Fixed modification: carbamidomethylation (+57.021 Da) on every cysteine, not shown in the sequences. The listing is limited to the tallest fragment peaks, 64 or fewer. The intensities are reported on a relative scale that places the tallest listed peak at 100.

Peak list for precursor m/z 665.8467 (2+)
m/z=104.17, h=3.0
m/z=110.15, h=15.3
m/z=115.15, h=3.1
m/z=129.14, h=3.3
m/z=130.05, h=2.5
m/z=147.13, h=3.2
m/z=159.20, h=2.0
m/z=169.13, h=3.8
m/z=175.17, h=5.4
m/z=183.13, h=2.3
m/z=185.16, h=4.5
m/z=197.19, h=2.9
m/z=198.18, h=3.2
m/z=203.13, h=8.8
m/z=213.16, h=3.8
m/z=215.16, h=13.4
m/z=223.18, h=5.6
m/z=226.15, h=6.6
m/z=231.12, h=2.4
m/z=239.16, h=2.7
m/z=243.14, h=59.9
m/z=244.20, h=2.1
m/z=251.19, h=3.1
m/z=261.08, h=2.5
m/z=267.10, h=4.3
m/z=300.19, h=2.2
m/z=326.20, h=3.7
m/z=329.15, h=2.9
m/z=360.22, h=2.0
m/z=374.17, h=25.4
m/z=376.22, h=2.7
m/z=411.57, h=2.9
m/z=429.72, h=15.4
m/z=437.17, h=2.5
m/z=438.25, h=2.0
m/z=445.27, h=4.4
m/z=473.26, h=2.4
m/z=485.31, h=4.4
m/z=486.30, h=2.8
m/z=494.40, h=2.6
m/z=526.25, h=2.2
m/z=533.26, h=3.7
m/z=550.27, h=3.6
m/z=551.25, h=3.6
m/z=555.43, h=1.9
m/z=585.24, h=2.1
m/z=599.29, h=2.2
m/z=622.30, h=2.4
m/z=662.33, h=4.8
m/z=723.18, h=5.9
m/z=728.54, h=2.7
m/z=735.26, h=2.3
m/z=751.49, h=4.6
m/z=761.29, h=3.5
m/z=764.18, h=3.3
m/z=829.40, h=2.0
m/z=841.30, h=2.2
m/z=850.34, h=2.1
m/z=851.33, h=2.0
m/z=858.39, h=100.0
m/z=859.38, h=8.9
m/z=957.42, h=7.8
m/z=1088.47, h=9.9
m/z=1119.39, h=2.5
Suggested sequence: LEMVPVECVVR
Estimated probability: 0.99
Next best: none in contention
Mass error: +0.3 ppm | Intensity explained: 62% | Cleavages seen: 7 of 10 | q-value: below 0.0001 | Neutral mass: 1329.679 Da
Peaks accounted for:
Imm-M: 104.17
y1: 175.17
a2: 215.16
b2: 243.14
b3: 374.17
y7^2: 429.72
a4: 445.27
b4: 473.26
y4: 533.26
y5: 662.33
y6: 761.29
y7: 858.39
y7+i: 859.38
y8: 957.42
y9: 1088.47

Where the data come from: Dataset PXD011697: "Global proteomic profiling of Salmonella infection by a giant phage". This one is from Salmonella phage SPN3US. Recorded for this sample: material: cells; medium: M9CA medium with glucose. Digestion of the proteins employed trypsin. Analysis was carried out on Orbitrap Fusion Lumos. Fragment m/z values are accurate only to about 0.5.